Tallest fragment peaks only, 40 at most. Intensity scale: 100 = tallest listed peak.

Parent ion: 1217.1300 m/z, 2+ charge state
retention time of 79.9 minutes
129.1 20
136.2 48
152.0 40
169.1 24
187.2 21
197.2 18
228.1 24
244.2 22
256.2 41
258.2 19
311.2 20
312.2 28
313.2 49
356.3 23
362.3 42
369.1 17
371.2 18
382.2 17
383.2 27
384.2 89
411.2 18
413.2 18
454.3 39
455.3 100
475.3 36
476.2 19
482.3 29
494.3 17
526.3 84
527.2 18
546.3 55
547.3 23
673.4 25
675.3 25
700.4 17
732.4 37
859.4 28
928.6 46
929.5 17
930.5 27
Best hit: (+26.02)-TQGAAAFEGAVIAYEPVWAIGTGK
Conf.: very likely
Mods: an acetaldehyde adduct on the N-terminus | Calculated monoisotopic mass: 2432.2376 Da | Intensity explained: 66% | Bonds covered: 13 of 23 | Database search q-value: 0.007 | Source protein: Triosephosphate isomerase (tpiA, P0A860) | Observed mass: 2432.245 Da
Ions assigned:
129.1 20 y1-H2O+
136.2 48 Imm-Y
152.0 40 none
169.1 24 none
187.2 21 y2-NH3+
197.2 18 none
228.1 24 a2+
244.2 22 none
256.2 41 b2+
258.2 19 none
311.2 20 none
312.2 28 none
313.2 49 b3+
356.3 23 a4+
362.3 42 y4+
369.1 17 none
371.2 18 none
382.2 17 none
383.2 27 none
384.2 89 b4+
411.2 18 none
413.2 18 none
454.3 39 none
455.3 100 b5+
475.3 36 y5+
476.2 19 none
482.3 29 none
494.3 17 none
526.3 84 b6+
527.2 18 b6+ isotope
546.3 55 y6+
547.3 23 y6+ isotope
673.4 25 b7+
675.3 25 none
700.4 17 none
732.4 37 y7+
859.4 28 b9+
928.6 46 y9+
929.5 17 y9+ isotope
930.5 27 b10+

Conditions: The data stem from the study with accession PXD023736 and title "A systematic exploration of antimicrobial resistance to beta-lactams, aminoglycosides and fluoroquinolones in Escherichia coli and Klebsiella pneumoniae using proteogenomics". Organism of origin: Escherichia coli. Clinical Escherichia coli and Klebsiella pneumoniae isolates were profiled by whole genome sequencing, broth microdilution susceptibility testing and shotgun proteomics to see which antimicrobial resistance proteins can be detected by LC-MS/MS and explain resistance to beta-lactams, aminoglycosides and fluoroquinolones. Protein abundances, including porins, were compared between resistant and susceptible isolates. Conditions of this sample: material: cell pellet; medium: Mueller-Hinton II broth; time: overnight culture. Protein cleavage by trypsin. Instrument used: Orbitrap Fusion Lumos. Fragmentation used: HCD. The fragment scans are low resolution (about ±0.5 m/z).